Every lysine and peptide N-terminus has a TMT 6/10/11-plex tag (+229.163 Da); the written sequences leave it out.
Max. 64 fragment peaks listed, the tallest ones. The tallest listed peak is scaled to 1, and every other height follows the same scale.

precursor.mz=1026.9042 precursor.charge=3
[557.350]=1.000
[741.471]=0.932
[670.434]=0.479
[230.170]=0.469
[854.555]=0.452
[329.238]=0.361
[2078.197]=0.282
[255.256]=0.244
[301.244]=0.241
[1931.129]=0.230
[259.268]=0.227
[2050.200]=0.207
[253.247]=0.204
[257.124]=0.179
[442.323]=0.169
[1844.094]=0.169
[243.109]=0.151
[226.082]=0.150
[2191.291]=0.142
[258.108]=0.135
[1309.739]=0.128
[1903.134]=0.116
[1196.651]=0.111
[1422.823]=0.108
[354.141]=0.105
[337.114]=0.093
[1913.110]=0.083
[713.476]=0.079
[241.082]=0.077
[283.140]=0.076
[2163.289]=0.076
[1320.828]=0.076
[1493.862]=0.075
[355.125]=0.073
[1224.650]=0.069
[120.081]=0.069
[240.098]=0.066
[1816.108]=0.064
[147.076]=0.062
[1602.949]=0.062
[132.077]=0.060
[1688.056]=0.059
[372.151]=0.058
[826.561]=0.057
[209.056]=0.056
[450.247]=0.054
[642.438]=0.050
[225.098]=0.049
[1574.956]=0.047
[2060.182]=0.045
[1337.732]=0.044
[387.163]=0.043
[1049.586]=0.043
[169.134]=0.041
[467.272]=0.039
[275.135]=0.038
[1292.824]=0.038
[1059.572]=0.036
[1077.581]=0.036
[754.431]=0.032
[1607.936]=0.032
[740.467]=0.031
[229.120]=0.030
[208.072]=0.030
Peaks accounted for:
y1 +Q: 147.08
y2 +Q: 275.14
b1 +V: 329.24
b2 +L: 442.32
b3 +D: 557.35
b4 +L: 670.43
b5 +A: 741.47
b6 +I: 854.56
b10: 1320.83
b13 +PGQ: 1602.95
b15 +IQ: 1844.09
b16 +S: 1931.13
b17 +F: 2078.20
b18 +L: 2191.29
y2-H2O: 257.12
y2-NH3: 258.11
y3-NH3: 372.15
b16-H2O: 1913.11
b17-H2O: 2060.18
a1: 301.24
a4: 642.44
a5: 713.48
a6: 826.56
a10: 1292.82
a13: 1574.96
a15: 1816.11
a16: 1903.13
a17: 2050.20
a18: 2163.29
LD internal: 229.12
NQ internal: 243.11
PGQ internal: 283.14
SGNQ internal: 387.16
PVNR internal: 467.27
imm(F): 120.08
tag ion: 230.17
Top hit: VLDLAIPVNRPGQIQSFLLSGNQNQQ
Posterior probability: 0.50
Alternative assignments: VLDLAIPVNRPGQLQSFLLSGNQNQQ (0.50)

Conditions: The sample is from Lathyrus oleraceus subsp. oleraceus. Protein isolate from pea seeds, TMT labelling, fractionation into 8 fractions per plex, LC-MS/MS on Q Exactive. Recorded for this sample: material: seed protein isolate. Digestion enzyme: trypsin. Instrument used: Q Exactive.